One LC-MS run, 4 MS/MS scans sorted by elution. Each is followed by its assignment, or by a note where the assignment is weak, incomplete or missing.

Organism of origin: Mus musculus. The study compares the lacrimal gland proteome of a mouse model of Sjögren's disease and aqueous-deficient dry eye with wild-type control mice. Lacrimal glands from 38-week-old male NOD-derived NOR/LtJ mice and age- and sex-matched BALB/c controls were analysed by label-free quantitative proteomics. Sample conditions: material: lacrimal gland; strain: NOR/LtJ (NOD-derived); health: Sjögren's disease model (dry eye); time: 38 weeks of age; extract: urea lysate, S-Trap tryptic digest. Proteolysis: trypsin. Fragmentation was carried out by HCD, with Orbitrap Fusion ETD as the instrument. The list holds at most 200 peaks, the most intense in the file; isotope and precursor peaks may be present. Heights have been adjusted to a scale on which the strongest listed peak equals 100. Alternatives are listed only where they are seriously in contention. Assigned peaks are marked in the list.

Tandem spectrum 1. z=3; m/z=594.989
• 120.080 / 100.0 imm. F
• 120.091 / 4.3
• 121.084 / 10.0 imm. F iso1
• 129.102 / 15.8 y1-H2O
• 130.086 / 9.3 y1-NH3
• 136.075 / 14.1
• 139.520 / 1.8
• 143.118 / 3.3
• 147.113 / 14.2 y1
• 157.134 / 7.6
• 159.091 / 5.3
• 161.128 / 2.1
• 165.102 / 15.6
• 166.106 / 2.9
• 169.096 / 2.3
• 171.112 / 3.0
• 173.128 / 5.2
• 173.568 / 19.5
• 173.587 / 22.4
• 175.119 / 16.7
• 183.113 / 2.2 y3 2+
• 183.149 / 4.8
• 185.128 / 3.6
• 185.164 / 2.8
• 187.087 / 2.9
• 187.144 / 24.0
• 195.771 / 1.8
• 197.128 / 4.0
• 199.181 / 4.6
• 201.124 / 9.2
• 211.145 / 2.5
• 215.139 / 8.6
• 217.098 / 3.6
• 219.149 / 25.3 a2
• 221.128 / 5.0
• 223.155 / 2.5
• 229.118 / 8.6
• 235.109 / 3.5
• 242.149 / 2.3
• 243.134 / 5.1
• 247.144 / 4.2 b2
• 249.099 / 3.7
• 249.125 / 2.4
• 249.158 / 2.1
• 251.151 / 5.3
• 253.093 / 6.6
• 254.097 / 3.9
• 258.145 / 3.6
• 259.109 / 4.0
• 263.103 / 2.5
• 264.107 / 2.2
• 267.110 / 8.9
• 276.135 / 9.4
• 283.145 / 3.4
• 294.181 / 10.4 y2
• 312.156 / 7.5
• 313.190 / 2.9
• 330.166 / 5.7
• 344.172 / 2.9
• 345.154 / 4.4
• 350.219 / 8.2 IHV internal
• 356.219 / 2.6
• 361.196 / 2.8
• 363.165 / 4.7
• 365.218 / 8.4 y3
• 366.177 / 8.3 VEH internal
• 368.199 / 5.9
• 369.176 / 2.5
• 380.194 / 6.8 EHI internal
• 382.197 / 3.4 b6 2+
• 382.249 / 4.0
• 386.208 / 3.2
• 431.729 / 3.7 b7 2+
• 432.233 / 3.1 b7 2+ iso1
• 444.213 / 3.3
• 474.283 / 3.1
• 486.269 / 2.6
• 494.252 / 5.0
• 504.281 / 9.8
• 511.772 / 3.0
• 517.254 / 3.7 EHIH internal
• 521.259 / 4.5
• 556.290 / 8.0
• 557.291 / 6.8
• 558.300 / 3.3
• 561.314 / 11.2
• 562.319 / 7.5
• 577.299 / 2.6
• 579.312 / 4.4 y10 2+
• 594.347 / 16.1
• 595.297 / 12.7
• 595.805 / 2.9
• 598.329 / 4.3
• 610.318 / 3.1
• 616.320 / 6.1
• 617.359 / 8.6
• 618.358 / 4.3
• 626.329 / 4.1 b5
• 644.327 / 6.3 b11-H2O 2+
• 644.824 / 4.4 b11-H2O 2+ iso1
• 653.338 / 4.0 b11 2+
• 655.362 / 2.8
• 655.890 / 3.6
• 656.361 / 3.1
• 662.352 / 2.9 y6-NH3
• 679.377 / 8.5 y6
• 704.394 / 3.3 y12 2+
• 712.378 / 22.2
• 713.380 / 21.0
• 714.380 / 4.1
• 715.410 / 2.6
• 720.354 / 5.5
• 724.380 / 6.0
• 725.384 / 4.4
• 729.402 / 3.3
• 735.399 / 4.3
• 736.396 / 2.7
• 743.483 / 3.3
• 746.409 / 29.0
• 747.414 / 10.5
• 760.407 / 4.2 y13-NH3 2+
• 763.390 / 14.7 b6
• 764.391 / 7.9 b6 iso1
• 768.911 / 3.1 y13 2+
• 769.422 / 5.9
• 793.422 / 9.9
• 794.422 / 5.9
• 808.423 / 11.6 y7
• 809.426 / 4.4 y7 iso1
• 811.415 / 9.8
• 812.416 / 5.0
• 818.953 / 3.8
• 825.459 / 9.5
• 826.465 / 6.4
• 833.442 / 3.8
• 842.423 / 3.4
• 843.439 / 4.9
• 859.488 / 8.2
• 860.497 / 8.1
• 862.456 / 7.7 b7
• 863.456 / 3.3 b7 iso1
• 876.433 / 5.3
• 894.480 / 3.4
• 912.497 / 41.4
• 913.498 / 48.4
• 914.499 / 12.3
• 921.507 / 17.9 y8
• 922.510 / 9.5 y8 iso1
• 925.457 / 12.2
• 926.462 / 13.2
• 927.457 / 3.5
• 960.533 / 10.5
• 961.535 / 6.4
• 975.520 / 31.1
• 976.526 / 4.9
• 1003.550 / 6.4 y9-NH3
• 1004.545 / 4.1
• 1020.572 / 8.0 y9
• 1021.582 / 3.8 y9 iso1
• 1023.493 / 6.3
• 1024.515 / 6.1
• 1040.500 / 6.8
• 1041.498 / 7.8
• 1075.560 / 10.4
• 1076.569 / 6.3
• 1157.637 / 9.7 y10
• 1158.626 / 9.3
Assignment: FVEHIHVLENSLAFK 0.99

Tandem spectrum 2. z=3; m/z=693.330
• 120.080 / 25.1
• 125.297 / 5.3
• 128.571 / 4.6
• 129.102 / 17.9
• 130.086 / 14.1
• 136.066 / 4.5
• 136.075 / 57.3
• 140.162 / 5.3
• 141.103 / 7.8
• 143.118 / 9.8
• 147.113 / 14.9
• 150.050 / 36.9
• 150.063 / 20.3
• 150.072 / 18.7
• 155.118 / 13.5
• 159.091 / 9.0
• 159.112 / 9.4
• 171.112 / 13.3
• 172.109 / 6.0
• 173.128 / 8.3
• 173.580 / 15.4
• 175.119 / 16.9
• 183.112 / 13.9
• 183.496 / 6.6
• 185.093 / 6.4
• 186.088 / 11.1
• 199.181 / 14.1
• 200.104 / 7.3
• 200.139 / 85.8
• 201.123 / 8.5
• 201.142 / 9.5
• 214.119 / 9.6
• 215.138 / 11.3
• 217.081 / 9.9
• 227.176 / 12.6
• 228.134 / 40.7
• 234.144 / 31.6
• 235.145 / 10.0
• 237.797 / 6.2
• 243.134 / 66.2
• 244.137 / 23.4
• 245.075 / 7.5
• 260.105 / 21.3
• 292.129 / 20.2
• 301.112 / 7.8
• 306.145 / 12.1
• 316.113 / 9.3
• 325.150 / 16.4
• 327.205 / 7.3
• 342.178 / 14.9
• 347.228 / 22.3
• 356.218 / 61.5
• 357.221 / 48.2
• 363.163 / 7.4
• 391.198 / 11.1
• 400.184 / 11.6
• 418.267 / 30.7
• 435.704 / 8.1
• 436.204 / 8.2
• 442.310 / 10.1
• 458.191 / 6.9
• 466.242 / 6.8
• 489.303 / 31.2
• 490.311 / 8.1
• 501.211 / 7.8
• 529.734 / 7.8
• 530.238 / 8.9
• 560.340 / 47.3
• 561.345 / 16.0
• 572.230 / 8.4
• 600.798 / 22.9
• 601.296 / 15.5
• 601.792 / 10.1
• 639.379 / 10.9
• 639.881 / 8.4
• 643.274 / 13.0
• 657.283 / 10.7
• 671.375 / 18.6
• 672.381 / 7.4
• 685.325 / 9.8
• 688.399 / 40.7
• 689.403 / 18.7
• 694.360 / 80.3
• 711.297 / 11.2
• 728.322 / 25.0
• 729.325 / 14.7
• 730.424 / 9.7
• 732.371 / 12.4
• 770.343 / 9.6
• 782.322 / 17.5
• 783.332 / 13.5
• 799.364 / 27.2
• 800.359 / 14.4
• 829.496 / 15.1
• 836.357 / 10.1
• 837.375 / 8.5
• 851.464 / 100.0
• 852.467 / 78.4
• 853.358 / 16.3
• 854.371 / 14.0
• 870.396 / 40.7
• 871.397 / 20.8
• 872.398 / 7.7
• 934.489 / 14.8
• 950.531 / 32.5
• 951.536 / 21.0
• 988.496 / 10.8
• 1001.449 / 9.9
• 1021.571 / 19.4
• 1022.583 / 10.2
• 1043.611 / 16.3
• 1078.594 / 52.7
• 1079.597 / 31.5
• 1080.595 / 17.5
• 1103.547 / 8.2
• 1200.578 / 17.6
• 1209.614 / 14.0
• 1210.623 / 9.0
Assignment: unknown

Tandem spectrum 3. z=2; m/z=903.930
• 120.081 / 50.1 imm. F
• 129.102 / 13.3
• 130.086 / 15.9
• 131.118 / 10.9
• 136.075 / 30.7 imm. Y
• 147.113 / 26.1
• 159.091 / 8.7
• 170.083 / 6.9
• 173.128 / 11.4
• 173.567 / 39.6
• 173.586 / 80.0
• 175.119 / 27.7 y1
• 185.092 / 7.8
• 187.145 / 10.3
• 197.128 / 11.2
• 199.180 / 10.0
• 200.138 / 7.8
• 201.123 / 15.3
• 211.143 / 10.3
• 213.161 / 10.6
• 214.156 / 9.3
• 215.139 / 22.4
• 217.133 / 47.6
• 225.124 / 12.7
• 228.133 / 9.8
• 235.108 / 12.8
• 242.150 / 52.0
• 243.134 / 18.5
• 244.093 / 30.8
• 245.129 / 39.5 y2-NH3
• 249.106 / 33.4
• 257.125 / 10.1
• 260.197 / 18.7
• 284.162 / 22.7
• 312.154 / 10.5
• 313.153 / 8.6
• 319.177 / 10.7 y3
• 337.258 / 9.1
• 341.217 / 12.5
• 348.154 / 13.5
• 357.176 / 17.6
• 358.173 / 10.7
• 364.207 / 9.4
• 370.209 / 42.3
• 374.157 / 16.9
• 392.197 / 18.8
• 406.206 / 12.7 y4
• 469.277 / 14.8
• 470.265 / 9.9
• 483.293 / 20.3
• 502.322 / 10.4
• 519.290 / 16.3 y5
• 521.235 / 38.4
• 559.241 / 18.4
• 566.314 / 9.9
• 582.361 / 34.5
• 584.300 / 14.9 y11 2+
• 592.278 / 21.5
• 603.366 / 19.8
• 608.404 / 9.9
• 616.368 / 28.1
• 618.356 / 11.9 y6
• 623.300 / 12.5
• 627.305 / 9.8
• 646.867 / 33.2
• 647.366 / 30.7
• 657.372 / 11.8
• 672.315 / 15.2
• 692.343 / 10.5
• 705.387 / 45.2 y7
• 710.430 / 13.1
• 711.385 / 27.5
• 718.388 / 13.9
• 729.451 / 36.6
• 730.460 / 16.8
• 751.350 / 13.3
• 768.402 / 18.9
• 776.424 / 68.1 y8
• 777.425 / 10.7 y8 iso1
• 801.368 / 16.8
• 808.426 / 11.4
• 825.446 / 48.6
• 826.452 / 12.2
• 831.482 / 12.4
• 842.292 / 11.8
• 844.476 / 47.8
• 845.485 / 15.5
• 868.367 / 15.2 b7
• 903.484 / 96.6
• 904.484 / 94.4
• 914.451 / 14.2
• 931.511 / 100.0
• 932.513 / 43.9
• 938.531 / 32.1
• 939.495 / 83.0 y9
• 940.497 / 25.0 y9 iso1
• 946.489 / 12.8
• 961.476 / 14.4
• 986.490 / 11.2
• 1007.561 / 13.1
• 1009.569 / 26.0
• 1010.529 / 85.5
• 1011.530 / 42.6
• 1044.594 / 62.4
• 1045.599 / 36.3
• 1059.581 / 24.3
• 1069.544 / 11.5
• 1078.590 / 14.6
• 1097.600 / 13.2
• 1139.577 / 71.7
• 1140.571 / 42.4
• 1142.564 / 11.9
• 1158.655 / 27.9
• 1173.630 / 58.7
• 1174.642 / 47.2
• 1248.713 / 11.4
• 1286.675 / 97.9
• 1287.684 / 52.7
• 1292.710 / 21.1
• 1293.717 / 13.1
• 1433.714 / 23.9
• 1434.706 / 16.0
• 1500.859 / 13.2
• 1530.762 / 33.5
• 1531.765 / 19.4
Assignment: C[Methylthio]VPFFEVYASVLSGSR 0.99

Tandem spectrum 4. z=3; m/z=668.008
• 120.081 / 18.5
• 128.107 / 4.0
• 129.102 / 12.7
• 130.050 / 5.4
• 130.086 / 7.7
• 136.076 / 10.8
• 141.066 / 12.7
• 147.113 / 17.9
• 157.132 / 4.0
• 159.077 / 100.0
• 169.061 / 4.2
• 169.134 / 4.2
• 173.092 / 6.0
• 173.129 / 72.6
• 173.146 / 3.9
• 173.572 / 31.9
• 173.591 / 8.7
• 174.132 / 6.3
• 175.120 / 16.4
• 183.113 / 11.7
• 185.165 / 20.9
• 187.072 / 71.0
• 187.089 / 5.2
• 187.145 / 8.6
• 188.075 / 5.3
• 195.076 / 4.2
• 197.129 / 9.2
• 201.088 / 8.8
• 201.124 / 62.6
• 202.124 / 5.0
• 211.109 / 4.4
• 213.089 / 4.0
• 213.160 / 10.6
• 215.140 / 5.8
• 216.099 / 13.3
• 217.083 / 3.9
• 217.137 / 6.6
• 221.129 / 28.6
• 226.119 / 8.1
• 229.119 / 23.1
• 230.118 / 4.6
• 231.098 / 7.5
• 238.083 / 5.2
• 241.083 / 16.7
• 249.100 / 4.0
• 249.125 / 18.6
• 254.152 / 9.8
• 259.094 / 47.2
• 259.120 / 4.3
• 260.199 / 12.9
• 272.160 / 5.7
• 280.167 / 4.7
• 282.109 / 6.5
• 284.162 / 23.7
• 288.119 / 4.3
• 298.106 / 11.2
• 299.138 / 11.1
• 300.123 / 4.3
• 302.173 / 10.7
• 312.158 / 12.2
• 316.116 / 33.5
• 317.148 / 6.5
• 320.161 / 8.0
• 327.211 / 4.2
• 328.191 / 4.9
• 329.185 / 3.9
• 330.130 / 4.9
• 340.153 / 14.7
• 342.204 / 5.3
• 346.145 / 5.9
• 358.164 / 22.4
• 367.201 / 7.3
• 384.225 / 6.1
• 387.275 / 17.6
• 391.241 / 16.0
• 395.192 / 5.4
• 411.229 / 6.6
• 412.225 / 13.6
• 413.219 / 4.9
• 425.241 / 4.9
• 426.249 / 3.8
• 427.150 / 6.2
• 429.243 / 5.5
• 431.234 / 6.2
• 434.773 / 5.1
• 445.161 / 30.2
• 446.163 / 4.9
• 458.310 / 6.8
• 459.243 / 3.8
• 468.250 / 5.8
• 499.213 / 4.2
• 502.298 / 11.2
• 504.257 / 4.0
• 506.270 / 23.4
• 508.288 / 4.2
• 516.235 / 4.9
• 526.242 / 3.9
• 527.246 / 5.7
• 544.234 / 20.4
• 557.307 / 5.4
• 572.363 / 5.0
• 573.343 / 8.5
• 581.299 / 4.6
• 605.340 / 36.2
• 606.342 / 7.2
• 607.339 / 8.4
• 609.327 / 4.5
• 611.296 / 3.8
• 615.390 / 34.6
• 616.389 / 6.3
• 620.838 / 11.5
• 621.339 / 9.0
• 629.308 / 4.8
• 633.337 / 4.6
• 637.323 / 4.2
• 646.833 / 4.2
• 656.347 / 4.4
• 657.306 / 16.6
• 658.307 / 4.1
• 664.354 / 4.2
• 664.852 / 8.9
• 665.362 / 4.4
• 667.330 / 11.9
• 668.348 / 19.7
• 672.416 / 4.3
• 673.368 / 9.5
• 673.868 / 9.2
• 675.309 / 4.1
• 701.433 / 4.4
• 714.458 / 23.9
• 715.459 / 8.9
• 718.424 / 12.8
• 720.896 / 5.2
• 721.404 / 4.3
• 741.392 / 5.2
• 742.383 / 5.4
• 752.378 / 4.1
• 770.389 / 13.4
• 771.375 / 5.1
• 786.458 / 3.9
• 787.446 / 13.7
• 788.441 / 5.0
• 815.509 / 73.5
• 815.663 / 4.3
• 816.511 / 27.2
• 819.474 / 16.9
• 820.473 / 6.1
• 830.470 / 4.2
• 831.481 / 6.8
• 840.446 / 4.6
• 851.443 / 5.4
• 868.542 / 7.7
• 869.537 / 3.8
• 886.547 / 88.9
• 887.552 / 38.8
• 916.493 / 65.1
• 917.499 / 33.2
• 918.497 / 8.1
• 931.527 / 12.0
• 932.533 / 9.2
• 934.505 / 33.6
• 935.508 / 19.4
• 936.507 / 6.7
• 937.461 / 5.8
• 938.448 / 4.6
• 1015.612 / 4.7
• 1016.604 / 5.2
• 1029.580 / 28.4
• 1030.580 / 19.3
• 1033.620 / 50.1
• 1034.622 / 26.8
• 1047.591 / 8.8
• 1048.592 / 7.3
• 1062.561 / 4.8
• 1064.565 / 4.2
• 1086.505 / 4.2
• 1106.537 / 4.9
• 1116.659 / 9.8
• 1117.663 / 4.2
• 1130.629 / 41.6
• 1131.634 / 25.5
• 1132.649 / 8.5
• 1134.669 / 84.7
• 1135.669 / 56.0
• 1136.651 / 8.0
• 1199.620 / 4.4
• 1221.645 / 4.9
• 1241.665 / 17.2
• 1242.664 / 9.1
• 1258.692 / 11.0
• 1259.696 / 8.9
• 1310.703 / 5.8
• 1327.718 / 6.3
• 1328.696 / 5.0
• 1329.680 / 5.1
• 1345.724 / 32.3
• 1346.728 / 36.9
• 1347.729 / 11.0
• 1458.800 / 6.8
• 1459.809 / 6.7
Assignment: unidentified